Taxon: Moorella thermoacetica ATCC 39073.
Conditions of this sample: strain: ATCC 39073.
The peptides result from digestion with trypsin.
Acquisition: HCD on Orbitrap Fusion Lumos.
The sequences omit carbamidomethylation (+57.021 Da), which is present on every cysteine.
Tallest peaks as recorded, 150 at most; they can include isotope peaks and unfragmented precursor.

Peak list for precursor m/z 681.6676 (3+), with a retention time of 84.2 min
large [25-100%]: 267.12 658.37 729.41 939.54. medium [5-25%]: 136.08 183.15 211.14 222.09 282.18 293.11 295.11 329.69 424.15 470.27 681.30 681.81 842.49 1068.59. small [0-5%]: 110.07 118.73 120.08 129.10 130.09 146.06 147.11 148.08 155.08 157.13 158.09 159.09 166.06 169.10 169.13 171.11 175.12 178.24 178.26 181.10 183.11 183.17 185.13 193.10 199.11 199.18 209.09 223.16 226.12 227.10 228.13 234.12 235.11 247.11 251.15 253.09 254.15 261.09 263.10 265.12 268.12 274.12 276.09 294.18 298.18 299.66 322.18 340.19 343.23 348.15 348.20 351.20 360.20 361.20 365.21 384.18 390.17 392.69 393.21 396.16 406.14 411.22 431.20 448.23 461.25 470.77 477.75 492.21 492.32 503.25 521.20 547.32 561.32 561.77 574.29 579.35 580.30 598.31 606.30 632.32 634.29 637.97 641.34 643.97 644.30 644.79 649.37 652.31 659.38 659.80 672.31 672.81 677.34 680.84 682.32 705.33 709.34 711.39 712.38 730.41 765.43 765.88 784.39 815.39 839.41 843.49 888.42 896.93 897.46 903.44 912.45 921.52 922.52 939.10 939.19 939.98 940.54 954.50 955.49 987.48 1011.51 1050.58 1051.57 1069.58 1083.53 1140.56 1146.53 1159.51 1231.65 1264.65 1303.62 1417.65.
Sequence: IHDFINYGEGLWHTGQR, 0.90
Molecular formula: C93H131N27O26
Calculated monoisotopic mass: 2041.9759 Da
Precursor neutral mass: 2041.981 Da
Stretches of unproven order: G15-Q16
Fragment ions:
136.08 → Y immonium
175.12 → y1
598.31 → y5
251.15 → b2
784.39 → y6
643.97 → y16+++
1140.56 → y10
461.25 → y4
896.93 → y15++
954.50 → y8
120.08 → F immonium
110.07 → H immonium
159.09 → W immonium
1303.62 → y11
709.34 → y12++
1146.53 → b10
839.41 → y14++
1083.53 → y9
652.31 → y11++
360.20 → y3
223.16 → a2
888.42 → y15-NH3++
765.88 → y13++
299.66 → y5++
477.75 → y8++
561.77 → y10-H2O++
384.18 → y6-NH3++
392.69 → y6++
158.09 → y1-NH3
644.30 → y16+++ isotope
580.30 → y5-H2O
903.44 → b7
Apparently also in the isolation window: MYEPIAPISWR/2 at m/z 681.85, with b2 295.11, y2 361.20, b3 424.15, y3 448.23, b4 521.20, b5 634.29, y5 658.37, b6 705.33, y6 729.41, y7 842.49, y8 939.54, y9 1068.59, y10 1231.65